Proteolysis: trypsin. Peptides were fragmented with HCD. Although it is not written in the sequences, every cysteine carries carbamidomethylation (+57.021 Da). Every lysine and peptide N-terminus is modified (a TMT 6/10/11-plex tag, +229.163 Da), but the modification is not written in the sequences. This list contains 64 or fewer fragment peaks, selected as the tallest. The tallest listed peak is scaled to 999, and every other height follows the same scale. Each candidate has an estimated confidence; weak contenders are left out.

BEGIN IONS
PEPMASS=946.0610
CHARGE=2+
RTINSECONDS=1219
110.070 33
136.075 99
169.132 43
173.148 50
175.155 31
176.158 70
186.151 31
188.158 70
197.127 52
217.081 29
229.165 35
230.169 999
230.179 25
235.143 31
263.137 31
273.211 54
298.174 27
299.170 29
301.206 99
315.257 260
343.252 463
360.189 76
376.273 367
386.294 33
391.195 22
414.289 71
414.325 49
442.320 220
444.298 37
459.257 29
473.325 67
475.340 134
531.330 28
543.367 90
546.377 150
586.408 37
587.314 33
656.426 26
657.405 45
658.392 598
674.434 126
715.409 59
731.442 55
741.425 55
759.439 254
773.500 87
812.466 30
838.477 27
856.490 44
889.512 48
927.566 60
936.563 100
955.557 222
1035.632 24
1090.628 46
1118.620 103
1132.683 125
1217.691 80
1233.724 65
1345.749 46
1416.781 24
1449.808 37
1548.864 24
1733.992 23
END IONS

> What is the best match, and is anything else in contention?
LVTDTPVYVQAVK, very high

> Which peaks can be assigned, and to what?
whole tag 230.169, b4 658.392, b1 343.252, y1 376.273, a1 315.257, b5 759.439, b7 955.557, b2 442.320, y3 546.377, y2 475.340, y4 674.434, y8 1132.683, b8 1118.620, y6 936.563, imm(Y) 136.075, b3 543.367, y5 773.500, b9 1217.691, internal-PVY 360.189, y9 1233.724, a7 927.566, b5-H2O 741.425, a5 731.442, internal-PV 197.127, a2 414.325, a8 1090.628, b10 1345.749, y4-NH3 657.405, b6 856.490, internal-PV-CO 169.132, y11 1449.808, internal-PVYVQ 587.314, internal-VY-CO 235.143, internal-VY 263.137, internal-VQA 299.170, internal-TD 217.081, internal-PVYV 459.257, internal-TPV 298.174, b6-H2O 838.477, y4-H2O 656.426, y7 1035.632, b11 1416.781, y12 1548.864, internal-YVQ 391.195